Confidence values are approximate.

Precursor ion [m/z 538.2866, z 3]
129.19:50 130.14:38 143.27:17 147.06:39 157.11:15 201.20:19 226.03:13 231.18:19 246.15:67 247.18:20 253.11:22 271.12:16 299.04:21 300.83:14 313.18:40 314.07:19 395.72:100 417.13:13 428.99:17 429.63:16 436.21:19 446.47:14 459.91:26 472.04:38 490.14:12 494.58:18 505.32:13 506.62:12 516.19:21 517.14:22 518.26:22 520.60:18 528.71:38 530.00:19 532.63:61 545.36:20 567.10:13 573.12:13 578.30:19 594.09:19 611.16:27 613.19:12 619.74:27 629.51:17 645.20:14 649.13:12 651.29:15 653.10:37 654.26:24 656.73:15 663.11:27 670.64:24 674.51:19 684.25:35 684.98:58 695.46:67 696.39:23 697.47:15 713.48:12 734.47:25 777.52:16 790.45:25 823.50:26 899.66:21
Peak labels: 147.06 y1 +K, 246.15 y2 +V, 653.10 y5 +DYE, 790.45 y6 +H, 395.72 y6^2+, 459.91 y7^2+ +K, 651.29 y11^2+, 157.11 b1 +[Carbamyl]-L, 313.18 b2 +R, 695.46 b6, 823.50 b7 +K, 619.74 b10^2+ +HDY, 684.25 b11^2+ +E, 129.19 a1 or y1-H2O, 532.63 precursor-H2O^3+, 696.39 b6 iso1
Best candidate: [Carbamyl]-LRPGIDKHDYEVK (likely, 80%)
Measured neutral mass: 1611.838 Da

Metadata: Organism(s): Methylorubrum extorquens PA1. Experimental condition: strain: PA1; material: bacterial cells. Digestion: trypsin. Recorded with HCD fragmentation (instrument: Orbitrap Fusion). MS2 resolution: low (0.5 m/z tolerance).